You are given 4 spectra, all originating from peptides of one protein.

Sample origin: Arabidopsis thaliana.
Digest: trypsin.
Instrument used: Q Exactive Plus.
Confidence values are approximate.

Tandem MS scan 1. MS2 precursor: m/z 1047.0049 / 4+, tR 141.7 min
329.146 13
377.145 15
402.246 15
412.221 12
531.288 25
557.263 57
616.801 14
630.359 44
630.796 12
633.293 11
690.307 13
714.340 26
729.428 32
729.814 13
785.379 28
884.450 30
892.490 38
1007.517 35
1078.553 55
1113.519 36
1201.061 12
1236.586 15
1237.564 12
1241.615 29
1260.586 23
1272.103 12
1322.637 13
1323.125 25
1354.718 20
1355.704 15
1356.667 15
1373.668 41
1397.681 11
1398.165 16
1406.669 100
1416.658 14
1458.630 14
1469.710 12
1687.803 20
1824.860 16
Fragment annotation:
- y3+, 402.246
- y4+, 531.288
- y5+, 630.359
- y6+, 729.428
- y7+, 892.490
- y8+, 1007.517
- y9+, 1078.553
- y10+, 1241.615
- y11+, 1354.718
- y14+, 1687.803
- y15+, 1824.860
- y20++, 1201.061
- y21++, 1236.586
- y22++, 1272.103
- y23++, 1322.637
- y25++, 1406.669
- b6+, 714.340
- b7+, 785.379
- b8+, 884.450
- b10+, 1113.519
- b10++, 557.263
- b11+, 1260.586
- b11++, 630.796
- b12+, 1373.668
- y25-NH3++, 1398.165
- VND internal, 329.146
- NDF internal, 377.145
- PATAA internal, 412.221
Best hit: NENKEVAVNDFLPATAAYDAVQHSMDLYADYVVENLR - almost certain

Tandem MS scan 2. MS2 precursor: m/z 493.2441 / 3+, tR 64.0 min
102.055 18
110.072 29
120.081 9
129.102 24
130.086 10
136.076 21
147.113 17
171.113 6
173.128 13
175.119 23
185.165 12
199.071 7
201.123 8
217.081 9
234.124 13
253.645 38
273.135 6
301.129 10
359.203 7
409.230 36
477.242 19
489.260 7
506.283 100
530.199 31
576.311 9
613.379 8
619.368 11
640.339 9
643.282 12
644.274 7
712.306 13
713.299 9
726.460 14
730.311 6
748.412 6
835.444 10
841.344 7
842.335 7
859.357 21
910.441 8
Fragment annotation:
- y1+, 175.119
- y3+, 409.230
- y4+, 506.283
- y4++, 253.645
- y5+, 619.368
- y6+, 748.412
- y7+, 835.444
- b2+, 301.129
- b4+, 530.199
- b5+, 643.282
- b6+, 730.311
- b7+, 859.357
- y4-NH3+, 489.260
- b6-H2O+, 712.306
- b7-H2O+, 841.344
- b7-NH3+, 842.335
- a2+, 273.135
- IS-CO internal, 173.128
- SE-H2O internal, 199.071
- IS internal, 201.123
- SE internal, 217.081
- E immonium, 102.055
- H immonium, 110.072
- Y immonium, 136.076
Best hit: HYNDISELPPHR - almost certain

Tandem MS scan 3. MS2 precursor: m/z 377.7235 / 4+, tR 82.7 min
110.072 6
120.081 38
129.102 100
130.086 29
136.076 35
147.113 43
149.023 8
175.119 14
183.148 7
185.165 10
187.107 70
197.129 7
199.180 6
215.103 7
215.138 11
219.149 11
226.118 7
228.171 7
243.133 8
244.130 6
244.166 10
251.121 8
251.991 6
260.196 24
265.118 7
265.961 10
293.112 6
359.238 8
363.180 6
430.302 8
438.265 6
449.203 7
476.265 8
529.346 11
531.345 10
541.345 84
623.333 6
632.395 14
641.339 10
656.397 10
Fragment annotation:
- y1+, 147.113
- y2+, 260.196
- y4+, 430.302
- y5+, 531.345
- y6+, 632.395
- y8++, 438.265
- b2+, 228.171
- y1-H2O+, 129.102
- y1-NH3+, 130.086
- Y immonium, 136.076
Best hit: VKYELDKTTGLIK - almost certain

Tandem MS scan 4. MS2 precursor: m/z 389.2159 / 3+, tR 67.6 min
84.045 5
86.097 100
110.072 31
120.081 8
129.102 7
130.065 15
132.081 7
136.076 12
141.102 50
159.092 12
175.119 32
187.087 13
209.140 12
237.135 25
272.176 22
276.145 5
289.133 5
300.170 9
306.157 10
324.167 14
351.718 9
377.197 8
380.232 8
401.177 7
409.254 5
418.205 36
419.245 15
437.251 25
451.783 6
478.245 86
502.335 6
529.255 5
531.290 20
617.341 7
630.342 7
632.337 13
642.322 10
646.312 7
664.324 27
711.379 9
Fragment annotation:
- y1+, 175.119
- y3+, 418.205
- y4+, 531.290
- y5+, 632.337
- b2+, 237.135
- b3+, 324.167
- b4+, 437.251
- y3-NH3+, 401.177
- y6-H2O+, 711.379
- b3-H2O+, 306.157
- b4-H2O+, 419.245
- b6-H2O+, 617.341
- a2+, 209.140
- a4+, 409.254
- E-H2O immonium, 84.045
- L/I immonium, 86.097
- H immonium, 110.072
Best hit: HVSLPTLNER - almost certain

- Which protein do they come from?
  Soluble inorganic pyrophosphatase 4 (PPA4, Q9LFF9).

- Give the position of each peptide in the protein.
  HVSLPTLNER (16-25), VKYELDKTTGLIK (65-77), HYNDISELPPHR (154-165), NENKEVAVNDFLPATAAYDAVQHSMDLYADYVVENLR (179-215).

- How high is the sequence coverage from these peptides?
  72 out of 216 residues (33%).